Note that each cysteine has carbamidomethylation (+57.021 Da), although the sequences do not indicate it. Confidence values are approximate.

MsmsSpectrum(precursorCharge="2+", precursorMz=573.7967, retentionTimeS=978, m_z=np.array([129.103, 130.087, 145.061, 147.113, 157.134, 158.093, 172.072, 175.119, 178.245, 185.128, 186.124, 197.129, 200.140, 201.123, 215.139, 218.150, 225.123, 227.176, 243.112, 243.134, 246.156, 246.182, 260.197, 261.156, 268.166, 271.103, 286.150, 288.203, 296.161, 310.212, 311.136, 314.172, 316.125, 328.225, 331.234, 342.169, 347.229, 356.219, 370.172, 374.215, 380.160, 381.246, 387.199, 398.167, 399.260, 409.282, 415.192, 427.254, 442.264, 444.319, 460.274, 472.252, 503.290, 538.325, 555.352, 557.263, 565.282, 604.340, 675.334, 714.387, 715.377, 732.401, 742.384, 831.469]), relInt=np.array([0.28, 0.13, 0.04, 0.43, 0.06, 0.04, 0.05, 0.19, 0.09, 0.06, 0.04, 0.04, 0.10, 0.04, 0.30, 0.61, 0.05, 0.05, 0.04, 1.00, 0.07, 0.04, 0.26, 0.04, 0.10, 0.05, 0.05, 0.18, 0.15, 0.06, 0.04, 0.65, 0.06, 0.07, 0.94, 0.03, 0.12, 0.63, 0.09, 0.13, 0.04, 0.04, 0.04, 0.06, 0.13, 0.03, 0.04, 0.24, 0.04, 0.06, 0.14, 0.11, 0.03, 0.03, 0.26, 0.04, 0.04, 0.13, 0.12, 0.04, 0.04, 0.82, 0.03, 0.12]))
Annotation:
145.061 → b2
158.093 → y1-17
175.119 → y1
288.203 → y2
316.125 → b4
387.199 → a5
398.167 → b5-17
415.192 → b5
503.290 → y4
565.282 → precursor-17(2+)
604.340 → y5
714.387 → y7-18
715.377 → y7-17
732.401 → y7
831.469 → y8
Top hit: GSGNVGATNTLR - almost certain
Elemental formula: C45H79N17O18
Monoisotopic mass: 1145.5789 Da
Precursor mass error: -0.0 ppm
Observed mass: 1145.579 Da
Order not shown by the fragments: G1-S2, G3-N4, G6-A7, N9-T10

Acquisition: Organism(s): Moorella thermoacetica ATCC 39073. Conditions of this sample: strain: ATCC 39073. Protein digestion was performed with trypsin. The spectra come from Orbitrap Fusion Lumos, and fragmentation was by HCD.